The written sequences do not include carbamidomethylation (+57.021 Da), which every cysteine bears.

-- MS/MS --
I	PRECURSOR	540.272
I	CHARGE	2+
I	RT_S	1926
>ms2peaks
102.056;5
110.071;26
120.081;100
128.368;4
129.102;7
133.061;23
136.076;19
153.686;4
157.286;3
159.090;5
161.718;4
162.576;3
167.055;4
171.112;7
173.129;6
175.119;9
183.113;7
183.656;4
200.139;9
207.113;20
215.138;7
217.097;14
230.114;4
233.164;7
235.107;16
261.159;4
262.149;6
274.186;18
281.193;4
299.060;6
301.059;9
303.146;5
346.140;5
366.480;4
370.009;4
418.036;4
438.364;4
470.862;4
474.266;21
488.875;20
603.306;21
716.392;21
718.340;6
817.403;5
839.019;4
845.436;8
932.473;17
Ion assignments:
m/z 175.12: y1
m/z 274.19: y2
m/z 474.27: y4
m/z 603.31: y5
m/z 716.39: y6
m/z 845.44: y7
m/z 932.47: y8
m/z 235.11: b2
m/z 217.10: b2-18
m/z 346.14: b3-18
m/z 207.11: a2
m/z 102.06: immonium E
m/z 120.08: immonium F
Call: FSELEAEVR
Match confidence: 99%
Could also be: none in contention
Mods: none
Calculated mass: 1078.5295 Da
Intensity explained: 53%
Protein match: Os01g0862300 protein (Os01g0862300, Q0JHI3)
Organism: Oryza sativa
Stretches of unproven order: A6-E7

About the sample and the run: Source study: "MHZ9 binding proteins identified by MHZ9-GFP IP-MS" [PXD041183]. Origin (species): Oryza sativa. Recorded for this sample: material: etiolated seedlings; treatment: ethylene; dose: 10 μL/L; time: 8 h ethylene, 2-day-old seedlings; extract: GFP-Trap immunoprecipitation. Digestion was done with trypsin. The instrument used was Q Exactive.